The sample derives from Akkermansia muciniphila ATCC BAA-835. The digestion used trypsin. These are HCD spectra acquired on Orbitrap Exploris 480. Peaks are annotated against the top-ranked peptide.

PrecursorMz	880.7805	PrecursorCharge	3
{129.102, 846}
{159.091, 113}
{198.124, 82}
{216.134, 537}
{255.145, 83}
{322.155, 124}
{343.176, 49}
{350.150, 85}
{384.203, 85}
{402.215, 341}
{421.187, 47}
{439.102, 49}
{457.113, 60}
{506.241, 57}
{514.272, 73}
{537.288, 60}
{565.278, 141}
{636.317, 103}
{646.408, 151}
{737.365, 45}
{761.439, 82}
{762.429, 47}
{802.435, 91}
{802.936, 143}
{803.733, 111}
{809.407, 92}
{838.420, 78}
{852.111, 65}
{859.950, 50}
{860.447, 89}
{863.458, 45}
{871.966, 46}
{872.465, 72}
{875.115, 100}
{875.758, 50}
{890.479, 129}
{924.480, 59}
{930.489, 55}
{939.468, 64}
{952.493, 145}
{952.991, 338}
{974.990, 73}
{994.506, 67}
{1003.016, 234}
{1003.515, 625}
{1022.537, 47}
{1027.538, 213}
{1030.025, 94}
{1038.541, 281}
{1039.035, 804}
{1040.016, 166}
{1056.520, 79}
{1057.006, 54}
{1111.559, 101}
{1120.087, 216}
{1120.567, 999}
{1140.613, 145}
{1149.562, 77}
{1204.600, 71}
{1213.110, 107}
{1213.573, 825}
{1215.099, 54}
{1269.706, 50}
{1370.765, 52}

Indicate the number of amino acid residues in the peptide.
It has 22 residues.

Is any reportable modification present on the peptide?
No modification to report.

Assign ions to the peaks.
y1-18 = 129.102, imm W = 159.091, b2-18 = 198.124, b2 = 216.134, b3-18 = 384.203, b3 = 402.215, WYA internal = 421.187, y8(2+) = 514.272, b4 = 565.278, b5 = 636.317, y5 = 646.408, b6 = 737.365, y6 = 761.439, y13(2+) = 802.435, y13(2+) iso1 = 802.936, y14(2+) = 859.950, y14(2+) iso1 = 860.447, y7-18 = 872.465, y7 = 890.479, y16(2+) = 952.493, y17-17(2+) = 994.506, y17(2+) = 1003.016, y8 = 1027.538, y18-17(2+) = 1030.025, y18(2+) = 1038.541, y19-17(2+) = 1111.559, y9 = 1140.613, y20-17(2+) = 1204.600, y20(2+) = 1213.110

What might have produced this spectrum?
SKWYATGQDYATKLHEDLVMRK
Reliability: firm

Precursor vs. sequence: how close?
Calculated m/z 880.7795 implies an error of +1.2 ppm.